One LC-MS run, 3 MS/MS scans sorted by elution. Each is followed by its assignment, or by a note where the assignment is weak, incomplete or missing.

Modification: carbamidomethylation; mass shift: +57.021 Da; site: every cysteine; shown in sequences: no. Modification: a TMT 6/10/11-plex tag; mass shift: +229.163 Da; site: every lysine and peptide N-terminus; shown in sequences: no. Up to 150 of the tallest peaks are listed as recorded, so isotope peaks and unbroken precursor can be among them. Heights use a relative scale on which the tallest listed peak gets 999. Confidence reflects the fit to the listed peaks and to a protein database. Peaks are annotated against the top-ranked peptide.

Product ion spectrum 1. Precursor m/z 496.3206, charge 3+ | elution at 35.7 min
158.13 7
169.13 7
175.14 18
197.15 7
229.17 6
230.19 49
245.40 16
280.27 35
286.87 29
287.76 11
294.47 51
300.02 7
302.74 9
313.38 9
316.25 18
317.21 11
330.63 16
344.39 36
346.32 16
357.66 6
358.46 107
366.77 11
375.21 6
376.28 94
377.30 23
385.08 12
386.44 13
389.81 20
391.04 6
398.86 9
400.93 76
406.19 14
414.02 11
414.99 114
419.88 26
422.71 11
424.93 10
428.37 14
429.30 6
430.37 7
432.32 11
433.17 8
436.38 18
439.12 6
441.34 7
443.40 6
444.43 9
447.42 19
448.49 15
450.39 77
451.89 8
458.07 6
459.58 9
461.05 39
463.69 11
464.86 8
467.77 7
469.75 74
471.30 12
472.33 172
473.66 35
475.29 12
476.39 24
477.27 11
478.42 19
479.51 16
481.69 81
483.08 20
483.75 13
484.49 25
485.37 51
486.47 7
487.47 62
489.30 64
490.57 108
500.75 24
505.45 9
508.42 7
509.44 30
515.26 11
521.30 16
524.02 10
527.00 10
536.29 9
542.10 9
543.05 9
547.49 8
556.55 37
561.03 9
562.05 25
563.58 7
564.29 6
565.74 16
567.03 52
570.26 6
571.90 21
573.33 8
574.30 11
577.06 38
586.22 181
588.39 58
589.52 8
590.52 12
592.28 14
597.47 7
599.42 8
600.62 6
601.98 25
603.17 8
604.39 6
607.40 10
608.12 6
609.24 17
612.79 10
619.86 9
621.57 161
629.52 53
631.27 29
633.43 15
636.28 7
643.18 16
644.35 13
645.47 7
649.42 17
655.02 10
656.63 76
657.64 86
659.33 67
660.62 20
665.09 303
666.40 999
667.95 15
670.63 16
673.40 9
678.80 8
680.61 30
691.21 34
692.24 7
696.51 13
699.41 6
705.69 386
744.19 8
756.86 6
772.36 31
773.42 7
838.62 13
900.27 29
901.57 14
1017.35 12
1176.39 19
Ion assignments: none
Possible sequences: unidentified

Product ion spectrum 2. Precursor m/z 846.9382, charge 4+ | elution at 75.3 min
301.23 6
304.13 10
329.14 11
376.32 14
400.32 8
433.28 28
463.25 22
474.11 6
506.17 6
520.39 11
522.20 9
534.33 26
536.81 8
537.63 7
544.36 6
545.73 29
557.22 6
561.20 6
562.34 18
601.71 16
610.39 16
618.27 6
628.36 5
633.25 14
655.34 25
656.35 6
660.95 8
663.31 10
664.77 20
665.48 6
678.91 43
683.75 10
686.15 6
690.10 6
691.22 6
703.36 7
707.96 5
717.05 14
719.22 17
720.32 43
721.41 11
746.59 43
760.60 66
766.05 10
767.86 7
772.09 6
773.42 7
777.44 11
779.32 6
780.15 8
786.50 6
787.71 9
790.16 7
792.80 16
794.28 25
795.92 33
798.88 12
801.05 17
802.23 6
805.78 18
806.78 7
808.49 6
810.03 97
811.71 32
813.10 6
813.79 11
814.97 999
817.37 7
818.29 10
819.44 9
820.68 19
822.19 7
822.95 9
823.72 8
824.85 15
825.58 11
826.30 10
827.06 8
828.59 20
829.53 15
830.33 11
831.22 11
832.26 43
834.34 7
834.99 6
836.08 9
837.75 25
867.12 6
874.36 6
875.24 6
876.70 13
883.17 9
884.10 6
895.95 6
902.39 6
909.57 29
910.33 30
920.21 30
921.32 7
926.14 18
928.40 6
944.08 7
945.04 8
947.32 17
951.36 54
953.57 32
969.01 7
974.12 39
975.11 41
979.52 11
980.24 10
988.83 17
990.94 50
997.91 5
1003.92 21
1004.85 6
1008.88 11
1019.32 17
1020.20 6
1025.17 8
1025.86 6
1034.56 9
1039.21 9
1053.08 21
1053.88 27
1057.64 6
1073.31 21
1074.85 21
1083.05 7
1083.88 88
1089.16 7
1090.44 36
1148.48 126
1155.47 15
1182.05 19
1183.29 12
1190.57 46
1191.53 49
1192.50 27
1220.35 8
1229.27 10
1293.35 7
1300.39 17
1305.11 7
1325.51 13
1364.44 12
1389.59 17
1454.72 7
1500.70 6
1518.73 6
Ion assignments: none
Possible sequences: not identified

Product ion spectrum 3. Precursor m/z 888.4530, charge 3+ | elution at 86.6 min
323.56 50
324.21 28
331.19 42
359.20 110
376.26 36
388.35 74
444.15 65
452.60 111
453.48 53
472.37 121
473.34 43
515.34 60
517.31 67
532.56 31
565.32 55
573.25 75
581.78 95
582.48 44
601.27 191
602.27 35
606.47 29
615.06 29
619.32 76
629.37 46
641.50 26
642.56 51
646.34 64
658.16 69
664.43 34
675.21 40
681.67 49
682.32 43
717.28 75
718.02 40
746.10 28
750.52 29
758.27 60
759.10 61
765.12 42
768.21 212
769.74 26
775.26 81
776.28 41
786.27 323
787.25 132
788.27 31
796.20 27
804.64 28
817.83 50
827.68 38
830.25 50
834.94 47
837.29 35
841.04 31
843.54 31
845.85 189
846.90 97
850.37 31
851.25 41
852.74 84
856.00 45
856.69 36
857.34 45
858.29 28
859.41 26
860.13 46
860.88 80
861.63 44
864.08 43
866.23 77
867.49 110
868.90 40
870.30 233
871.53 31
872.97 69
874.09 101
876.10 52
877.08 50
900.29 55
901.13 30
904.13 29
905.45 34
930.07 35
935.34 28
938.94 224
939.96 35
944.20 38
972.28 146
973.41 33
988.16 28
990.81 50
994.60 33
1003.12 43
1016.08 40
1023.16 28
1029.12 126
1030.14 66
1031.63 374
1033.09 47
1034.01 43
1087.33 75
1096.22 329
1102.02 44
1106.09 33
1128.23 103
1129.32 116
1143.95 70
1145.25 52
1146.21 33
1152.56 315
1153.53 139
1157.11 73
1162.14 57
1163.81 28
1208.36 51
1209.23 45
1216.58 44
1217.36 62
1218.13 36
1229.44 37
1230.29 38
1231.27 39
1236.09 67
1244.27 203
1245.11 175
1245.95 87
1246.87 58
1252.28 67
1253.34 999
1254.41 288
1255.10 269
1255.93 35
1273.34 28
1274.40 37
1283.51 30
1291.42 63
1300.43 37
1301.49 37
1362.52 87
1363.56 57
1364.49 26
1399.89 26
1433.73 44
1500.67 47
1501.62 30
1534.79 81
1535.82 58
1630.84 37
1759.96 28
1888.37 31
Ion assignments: none
Possible sequences: unidentified

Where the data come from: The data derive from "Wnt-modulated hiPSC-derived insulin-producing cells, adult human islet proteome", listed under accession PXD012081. Biological source: Homo sapiens. Sample conditions: run type: fraction series; material: hiPSC-derived pancreatic endocrine cells and adult pancreatic islets (mixed in TMT pool); extract: basic pH reversed-phase peptide fraction. Digestion: trypsin. Run on Orbitrap Fusion, fragmented with CID. The fragment scans are low resolution (about ±0.5 m/z).